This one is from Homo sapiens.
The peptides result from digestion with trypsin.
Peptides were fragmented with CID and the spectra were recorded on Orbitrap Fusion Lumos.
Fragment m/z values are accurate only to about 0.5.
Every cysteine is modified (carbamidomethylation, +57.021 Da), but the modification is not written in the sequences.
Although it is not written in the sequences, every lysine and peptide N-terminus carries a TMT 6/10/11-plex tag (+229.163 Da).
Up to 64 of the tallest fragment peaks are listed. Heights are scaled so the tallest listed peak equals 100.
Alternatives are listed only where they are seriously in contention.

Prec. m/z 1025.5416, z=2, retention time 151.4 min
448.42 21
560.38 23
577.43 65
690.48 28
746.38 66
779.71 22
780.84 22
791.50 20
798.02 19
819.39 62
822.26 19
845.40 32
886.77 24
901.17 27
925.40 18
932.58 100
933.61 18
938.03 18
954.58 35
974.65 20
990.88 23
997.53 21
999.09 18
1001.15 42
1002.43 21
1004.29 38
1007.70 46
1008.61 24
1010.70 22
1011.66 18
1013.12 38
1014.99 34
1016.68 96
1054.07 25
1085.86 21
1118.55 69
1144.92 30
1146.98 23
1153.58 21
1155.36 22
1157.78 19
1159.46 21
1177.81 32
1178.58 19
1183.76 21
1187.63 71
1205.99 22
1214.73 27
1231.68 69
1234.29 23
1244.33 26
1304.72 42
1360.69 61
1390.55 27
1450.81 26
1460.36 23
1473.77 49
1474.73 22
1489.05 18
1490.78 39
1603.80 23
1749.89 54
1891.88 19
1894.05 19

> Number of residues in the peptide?
16 amino acid residues.

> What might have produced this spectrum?
AFELELSWVGELTNGR, 0.99

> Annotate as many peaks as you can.
| m/z | ion |
|---|---|
| 448.42 | b2 |
| 560.38 | y5 |
| 577.43 | b3 |
| 690.48 | b4 |
| 746.38 | y7 |
| 791.50 | a5 |
| 819.39 | b5 |
| 845.40 | y8 |
| 932.58 | b6 |
| 933.61 | b6 iso1 |
| 1016.68 | precursor-18^2+ |
| 1118.55 | y10 |
| 1187.63 | b8-18 |
| 1231.68 | y11 |
| 1304.72 | b9 |
| 1360.69 | y12 |
| 1473.77 | y13 |
| 1474.73 | y13 iso1 |
| 1490.78 | b11 |
| 1603.80 | b12 |
| 1749.89 | y15 |

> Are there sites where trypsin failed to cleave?
Zero.